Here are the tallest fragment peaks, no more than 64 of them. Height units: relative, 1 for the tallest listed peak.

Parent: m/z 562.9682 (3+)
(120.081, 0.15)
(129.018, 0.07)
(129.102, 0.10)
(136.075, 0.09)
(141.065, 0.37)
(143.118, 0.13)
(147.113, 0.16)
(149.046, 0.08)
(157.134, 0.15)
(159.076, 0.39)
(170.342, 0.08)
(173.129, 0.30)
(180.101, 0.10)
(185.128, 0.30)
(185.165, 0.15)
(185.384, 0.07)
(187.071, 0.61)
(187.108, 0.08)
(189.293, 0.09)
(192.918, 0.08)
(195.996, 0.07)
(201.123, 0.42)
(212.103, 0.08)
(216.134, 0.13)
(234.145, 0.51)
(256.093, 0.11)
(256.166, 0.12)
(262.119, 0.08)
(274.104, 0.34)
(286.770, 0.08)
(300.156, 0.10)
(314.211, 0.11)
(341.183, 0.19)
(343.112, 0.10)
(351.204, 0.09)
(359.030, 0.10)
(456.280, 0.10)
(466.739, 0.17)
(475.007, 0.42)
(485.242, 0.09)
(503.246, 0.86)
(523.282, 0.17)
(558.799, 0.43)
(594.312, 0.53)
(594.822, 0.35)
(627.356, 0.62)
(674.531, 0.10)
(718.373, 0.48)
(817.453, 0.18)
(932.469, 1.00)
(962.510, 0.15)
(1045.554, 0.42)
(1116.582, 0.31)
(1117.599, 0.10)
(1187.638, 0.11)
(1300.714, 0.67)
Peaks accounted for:
y1 +K	147.113
y9	1045.554
y9^2+	523.282
y10 +A	1116.582
y10^2+	558.799
y11 +A	1187.638
y11^2+	594.312
y1-H2O	129.102
Proposed sequence: KELEAAEAQLEAKEK
Est. probability: 0.90
Theoretical neutral mass: 1685.8836 Da | Intensity explained: 17% | Bonds covered: 4 of 14 | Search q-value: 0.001 | Protein match: Dynein heavy chain 8, axonemal-like (LOC113502169, A0A7E5WG39) | Position in protein: 3483-3497 | Species: Trichoplusia ni | Measured neutral mass: 1685.883 Da | Order not fixed by the main ion series: K1-E4, E7-E14

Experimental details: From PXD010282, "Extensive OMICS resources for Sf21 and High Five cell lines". The study's record names Spodoptera frugiperda and Trichoplusia ni. Recorded for this sample: strain: High Five; material: cells; extract: tryptic peptides, high pH reversed-phase prefractionated; method: MaxQuant Andromeda peak list, HCD FTMS. Cleavage enzyme: trypsin. Fragment m/z values are singly charged equivalents where a charge could be assigned, and as recorded otherwise.